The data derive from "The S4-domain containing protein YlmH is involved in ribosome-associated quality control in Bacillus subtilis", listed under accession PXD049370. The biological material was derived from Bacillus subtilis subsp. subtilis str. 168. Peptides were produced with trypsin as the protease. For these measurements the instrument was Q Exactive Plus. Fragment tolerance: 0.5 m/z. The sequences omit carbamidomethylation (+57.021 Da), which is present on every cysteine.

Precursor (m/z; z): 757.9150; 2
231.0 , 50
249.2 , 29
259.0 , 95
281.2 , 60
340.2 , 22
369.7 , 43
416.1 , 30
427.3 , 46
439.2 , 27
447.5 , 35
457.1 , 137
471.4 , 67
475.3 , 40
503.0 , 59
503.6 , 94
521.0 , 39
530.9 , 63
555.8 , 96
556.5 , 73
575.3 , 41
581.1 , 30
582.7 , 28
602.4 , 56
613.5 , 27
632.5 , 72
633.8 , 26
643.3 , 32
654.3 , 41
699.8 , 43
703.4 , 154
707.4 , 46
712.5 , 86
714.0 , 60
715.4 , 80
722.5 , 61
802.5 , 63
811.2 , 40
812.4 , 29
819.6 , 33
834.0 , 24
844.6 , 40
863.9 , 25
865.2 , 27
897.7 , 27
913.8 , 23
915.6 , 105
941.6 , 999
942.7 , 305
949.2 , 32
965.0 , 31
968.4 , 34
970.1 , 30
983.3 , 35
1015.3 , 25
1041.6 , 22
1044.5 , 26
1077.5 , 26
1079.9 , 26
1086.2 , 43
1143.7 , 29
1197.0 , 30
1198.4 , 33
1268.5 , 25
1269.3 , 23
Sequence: [Gln->pyro-Glu]-QFESVPELVSLKR (99%)
Modified residues: cyclisation to pyroglutamate on the N-terminus
Calculated mass: 1513.8140 Da
Error: +0.9 ppm
Backbone bonds with an ion: 7 of 12
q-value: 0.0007
Protein: Surfactin synthase subunit 1 (srfAA, P27206)
Protein positions: 202-214
Precursor neutral mass: 1513.815 Da
Order not shown by the fragments: Q1-F2, E3-S4, S10-R13
Annotation:
| m/z | ion |
|---|---|
| 231.0 | a2 |
| 259.0 | b2 |
| 457.1 | b4-H2O |
| 475.3 | b4 |
| 503.6 | y4 |
| 555.8 | y10-H2O(2+) or y10-NH3(2+) |
| 602.4 | y5 |
| 654.3 | b6-NH3 |
| 715.4 | y6 |
| 844.6 | y7 |
| 941.6 | y8 |
| 942.7 | y8+i |